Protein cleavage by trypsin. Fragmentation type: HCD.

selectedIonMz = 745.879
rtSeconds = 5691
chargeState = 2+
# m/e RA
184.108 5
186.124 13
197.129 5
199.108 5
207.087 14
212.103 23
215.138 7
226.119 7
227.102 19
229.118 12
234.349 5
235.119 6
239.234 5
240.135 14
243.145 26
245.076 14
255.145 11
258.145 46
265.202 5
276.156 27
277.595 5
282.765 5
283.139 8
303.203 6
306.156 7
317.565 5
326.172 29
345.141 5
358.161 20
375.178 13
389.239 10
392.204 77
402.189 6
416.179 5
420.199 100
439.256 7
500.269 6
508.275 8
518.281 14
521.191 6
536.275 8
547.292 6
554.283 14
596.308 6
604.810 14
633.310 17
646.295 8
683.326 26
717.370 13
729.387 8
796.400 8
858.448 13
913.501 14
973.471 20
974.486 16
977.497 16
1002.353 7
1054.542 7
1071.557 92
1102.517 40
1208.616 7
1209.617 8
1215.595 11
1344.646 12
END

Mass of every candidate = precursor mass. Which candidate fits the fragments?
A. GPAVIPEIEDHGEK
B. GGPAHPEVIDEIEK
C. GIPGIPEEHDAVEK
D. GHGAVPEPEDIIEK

B = GGPAHPEVIDEIEK.

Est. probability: 99%
Fragment matches: 184.108 -> a3; 199.108 -> internal-PE-CO; 212.103 -> b3; 226.119 -> internal-GPA; 227.102 -> internal-PE; 229.118 -> internal-EV; 235.119 -> internal-HP; 245.076 -> internal-DE; 255.145 -> a4; 258.145 -> y2-H2O; 276.156 -> y2; 283.139 -> b4; 306.156 -> internal-PAH; 326.172 -> internal-PEV; 358.161 -> internal-IDE; 389.239 -> y3; 392.204 -> a5; 402.189 -> b5-H2O; 420.199 -> b5; 439.256 -> internal-PEVI; 500.269 -> y4-H2O; 518.281 -> y4; 554.283 -> internal-PEVID; 604.810 -> y10++; 633.310 -> y5; 646.295 -> b7; 683.326 -> internal-PEVIDE; 717.370 -> y13++; 858.448 -> b9; 973.471 -> b10; 1071.557 -> y9; 1102.517 -> b11; 1208.616 -> y10; 1209.617 -> y10 iso1; 1215.595 -> b12; 1344.646 -> b13